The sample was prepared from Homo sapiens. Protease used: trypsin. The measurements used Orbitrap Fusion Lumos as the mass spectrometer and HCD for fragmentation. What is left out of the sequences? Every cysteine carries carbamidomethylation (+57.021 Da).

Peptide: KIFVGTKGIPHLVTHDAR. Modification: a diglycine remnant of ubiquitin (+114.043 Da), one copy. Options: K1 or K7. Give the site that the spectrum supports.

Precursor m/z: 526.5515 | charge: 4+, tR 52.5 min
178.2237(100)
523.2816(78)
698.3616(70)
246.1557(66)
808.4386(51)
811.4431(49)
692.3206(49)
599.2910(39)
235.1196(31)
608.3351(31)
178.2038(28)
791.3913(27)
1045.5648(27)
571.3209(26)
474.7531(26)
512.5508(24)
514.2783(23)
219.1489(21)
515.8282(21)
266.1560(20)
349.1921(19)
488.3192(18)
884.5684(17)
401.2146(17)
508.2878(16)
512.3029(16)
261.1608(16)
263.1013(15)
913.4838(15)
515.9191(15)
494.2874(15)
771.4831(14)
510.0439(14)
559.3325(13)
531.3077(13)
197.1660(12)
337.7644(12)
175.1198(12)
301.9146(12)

Modified at K7: KIFVGTK(+114.04)GIPHLVTHDAR. Modification at K7 explains b(4) at 488.3192 and y(14)(2+) at 808.4386; modification at K1 does not.

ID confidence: 95%
Peak assignments: y(1) = 175.1198, internal PH = 235.1196, y(2) = 246.1557, internal IF = 261.1608, y(9)(3+) = 349.1921, internal GTK(+114.04) = 401.2146, y(8)(2+) = 474.7531, b(4) = 488.3192, y(9)-H2O(2+) = 514.2783, y(9)(2+) = 523.2816, y(5) = 599.2910, y(11)(2+) = 608.3351, y(6) = 698.3616, y(14)(2+) = 808.4386, y(7) = 811.4431, y(9) = 1045.5648